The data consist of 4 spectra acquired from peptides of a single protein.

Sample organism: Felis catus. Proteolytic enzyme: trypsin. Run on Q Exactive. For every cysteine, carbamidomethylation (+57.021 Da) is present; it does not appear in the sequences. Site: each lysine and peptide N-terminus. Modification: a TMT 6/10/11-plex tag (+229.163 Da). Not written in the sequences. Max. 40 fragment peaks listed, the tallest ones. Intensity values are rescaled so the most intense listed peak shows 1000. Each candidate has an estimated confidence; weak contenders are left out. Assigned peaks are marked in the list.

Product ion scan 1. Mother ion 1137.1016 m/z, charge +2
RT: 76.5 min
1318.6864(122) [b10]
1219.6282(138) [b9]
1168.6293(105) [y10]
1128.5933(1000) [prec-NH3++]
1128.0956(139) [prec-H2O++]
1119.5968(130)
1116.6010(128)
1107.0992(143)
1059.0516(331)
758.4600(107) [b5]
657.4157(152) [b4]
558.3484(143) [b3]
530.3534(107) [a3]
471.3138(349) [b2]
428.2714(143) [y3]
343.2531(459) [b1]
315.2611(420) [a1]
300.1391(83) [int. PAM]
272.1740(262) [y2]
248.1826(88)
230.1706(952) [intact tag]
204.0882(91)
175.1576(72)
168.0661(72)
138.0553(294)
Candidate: IQSVTMSENVPAMVERPR (0.99)

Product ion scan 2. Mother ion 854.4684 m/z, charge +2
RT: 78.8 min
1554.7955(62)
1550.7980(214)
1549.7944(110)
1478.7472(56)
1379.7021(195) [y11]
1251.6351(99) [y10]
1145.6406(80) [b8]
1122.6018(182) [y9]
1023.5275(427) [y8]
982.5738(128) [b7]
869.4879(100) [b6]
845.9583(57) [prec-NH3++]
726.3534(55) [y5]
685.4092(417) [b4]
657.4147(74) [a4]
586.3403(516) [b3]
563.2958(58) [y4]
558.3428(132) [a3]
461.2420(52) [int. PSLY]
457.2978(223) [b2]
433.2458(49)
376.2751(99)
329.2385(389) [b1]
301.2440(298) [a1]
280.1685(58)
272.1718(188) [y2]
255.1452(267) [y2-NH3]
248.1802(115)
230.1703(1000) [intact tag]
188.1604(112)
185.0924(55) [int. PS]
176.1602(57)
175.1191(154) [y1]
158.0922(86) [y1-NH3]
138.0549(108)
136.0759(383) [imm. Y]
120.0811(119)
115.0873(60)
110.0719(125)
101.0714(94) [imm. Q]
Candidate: VQEVPSLYYQPR (0.99)

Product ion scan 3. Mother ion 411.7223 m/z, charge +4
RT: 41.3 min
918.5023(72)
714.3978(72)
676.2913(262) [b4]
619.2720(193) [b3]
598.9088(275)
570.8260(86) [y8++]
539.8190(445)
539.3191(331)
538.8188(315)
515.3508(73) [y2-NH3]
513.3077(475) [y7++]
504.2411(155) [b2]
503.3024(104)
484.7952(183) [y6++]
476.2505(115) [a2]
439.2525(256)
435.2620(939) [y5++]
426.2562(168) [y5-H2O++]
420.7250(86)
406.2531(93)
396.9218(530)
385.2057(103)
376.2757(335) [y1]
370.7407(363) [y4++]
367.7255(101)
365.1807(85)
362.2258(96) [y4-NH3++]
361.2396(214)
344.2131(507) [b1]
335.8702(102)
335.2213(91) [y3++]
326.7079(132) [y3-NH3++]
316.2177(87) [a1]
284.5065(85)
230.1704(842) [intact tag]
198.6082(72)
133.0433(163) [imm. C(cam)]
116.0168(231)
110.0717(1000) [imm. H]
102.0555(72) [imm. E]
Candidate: NCDGVEAHRK (0.99)

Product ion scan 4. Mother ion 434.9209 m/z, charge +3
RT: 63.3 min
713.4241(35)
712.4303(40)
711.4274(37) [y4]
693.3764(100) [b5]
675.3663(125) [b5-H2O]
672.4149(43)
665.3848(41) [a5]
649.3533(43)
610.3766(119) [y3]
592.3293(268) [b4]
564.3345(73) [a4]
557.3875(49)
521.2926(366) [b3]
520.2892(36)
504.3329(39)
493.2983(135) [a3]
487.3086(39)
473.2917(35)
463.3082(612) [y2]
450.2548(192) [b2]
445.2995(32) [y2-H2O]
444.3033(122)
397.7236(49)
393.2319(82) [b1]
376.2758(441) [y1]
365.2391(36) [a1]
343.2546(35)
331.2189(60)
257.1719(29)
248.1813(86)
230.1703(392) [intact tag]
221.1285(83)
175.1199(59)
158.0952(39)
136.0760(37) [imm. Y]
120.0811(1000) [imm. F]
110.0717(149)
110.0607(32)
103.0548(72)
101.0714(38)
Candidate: YGAATFSK (0.99)

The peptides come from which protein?
Pregnancy zone protein-like (PZP, A0ABI7YCX2).

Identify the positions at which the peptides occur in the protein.
IQSVTMSENVPAMVERPR (717-734), VQEVPSLYYQPR (1197-1208), YGAATFSK (1272-1279), NCDGVEAHRK (1360-1369).

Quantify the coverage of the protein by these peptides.
Residue count: 48 covered of 1485 total (3%).